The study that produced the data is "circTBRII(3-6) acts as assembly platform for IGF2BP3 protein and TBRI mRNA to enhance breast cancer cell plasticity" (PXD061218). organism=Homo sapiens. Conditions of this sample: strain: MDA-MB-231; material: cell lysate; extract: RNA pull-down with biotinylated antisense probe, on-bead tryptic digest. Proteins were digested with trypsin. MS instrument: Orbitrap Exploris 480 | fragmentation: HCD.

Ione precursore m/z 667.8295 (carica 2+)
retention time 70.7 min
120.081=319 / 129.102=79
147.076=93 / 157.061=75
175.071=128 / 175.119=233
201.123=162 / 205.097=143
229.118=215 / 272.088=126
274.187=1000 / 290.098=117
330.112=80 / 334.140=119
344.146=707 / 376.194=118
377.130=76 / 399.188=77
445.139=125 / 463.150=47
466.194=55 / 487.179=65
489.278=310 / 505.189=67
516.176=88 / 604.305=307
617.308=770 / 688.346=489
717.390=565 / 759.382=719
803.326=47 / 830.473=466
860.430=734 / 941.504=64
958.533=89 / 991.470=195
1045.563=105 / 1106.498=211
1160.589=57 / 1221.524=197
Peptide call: SSDSQILDLSNR, very strong, 99%
PTMs: none | Elemental formula: C53H91N17O23 | Calculated monoisotopic mass: 1333.6474 Da | Precursor mass error: -2.2 ppm | Cleavages seen: 9 of 11 | Protein match: Poly [ADP-ribose] polymerase 1 (PARP1, P09874) | Protein's organism: Homo sapiens | Measured neutral mass: 1333.644 Da
Peaks accounted for:
717.390,y6
830.473,y7
489.278,y4
604.305,y5
175.119,y1
175.071,b2
272.088,b3-H2O
376.194,y3
290.098,b3
1045.563,y9
147.076,a2
958.533,y8
377.130,b4
157.061,b2-H2O
505.189,b5
487.179,b5-H2O
941.504,y8-NH3
1160.589,y10